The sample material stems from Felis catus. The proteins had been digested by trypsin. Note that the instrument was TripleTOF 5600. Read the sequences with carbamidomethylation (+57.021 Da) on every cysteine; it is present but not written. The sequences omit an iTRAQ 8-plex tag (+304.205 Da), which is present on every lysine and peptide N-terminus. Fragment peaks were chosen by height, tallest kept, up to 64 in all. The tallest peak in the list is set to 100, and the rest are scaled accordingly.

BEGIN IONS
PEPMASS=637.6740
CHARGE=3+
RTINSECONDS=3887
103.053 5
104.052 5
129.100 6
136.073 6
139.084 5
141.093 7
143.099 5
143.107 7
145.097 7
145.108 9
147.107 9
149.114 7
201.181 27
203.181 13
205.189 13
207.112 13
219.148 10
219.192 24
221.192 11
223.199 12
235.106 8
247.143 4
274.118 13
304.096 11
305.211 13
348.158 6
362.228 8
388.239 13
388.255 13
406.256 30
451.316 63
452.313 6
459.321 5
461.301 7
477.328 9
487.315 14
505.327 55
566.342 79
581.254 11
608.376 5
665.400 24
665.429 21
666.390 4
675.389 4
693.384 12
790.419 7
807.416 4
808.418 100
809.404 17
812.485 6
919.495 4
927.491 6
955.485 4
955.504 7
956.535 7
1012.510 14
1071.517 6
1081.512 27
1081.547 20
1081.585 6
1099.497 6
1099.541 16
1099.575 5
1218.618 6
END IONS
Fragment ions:
* 451.316 = y1+ +K
* 566.342 = y2+ +D
* 812.485 = y4+ +FV
* 956.535 = y6+ +GS
* 1218.618 = y8+ +DF
* 406.256 = b1+ +T
* 505.327 = b2+ +V
* 693.384 = b4+ +MG
* 808.418 = b5+ +D
* 955.485 = b6+ +F
* 1012.510 = b7+ +G
* 1099.541 = b8+ +S
* 487.315 = b2-H2O+
* 675.389 = b4-H2O+
* 790.419 = b5-H2O+
* 1081.512 = b8-H2O+
* 477.328 = a2+
* 608.376 = a3+
* 927.491 = a6+
* 207.112 = internal SF-CO
* 219.148 = internal FV-CO
* 235.106 = internal SF
* 247.143 = internal FV
* 304.096 = internal MGD
* 104.052 = Imm-M
* 305.211 = intact tag
Rank 1: TVMGDFGSFVDK, probability 0.99
Modifications: only the fixed ones
Elemental formula: C72[13C]14H135N19[15N]2O25S
Theoretical neutral mass: 1910.0069 Da
Precursor mass error: -3.5 ppm
Bond coverage: 9 of 11
Source protein: Albumin (ALB, P49064)
Precursor neutral mass: 1910.000 Da